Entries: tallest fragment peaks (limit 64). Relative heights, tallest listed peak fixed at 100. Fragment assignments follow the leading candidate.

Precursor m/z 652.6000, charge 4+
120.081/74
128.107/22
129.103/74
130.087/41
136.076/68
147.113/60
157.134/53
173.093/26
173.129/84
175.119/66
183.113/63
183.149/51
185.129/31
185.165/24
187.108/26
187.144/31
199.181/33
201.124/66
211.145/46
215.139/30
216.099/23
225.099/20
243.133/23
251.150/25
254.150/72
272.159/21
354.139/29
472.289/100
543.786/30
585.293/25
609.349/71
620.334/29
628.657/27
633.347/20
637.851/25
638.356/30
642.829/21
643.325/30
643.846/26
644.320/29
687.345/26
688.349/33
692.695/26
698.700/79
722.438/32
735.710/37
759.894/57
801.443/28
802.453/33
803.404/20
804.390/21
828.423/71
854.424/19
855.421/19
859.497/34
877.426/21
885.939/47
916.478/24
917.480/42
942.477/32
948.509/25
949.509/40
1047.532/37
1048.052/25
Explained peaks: 175.12 y1 +R | 472.29 y4 +PSL | 609.35 y5 +H | 722.44 y6 +L | 859.50 y7 +H | 759.89 y15(2+) | 828.42 y16(2+) +H | 885.94 y17(2+) +N(+0.98) | 942.48 y18(2+) +I | 628.66 y18(3+) | 698.70 y20(3+) +PI | 201.12 b2 +VT | 272.16 b3 +A | 877.43 y17-NH3(2+) | 183.11 b2-H2O | 254.15 b3-H2O | 173.13 a2 | 157.13 int(AI-CO) | 173.09 int(TA) | 183.15 int(PI-CO) | 185.13 int(AI) | 211.15 int(PI) | 215.14 int(IE-CO) | 216.10 int(GAS) | 243.13 int(IE) | 251.15 int(HL)
Putative peptide: VTAIEPIIN(+0.98)HGGASASTQHLHPSLR (prob. 65%); VTAIEPIINHGGASASTQHLHPSLR as its M+1 isotope (prob. 25%)
A deamidated peptide is hard to tell from a heavier isotope of the unmodified one.
From protein: Protein ELYS (AHCTF1, Q8WYP5)
Protein positions: 126-150
Protein's organism: Homo sapiens
Observed mass: 2606.371 Da

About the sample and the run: The sample was prepared from Homo sapiens. Experimental condition: run type: fraction series; strain: HEK293; material: cells; dose: 250 µg peptide; fraction: 06. Proteins were proteolysed with trypsin. Fragmented using HCD.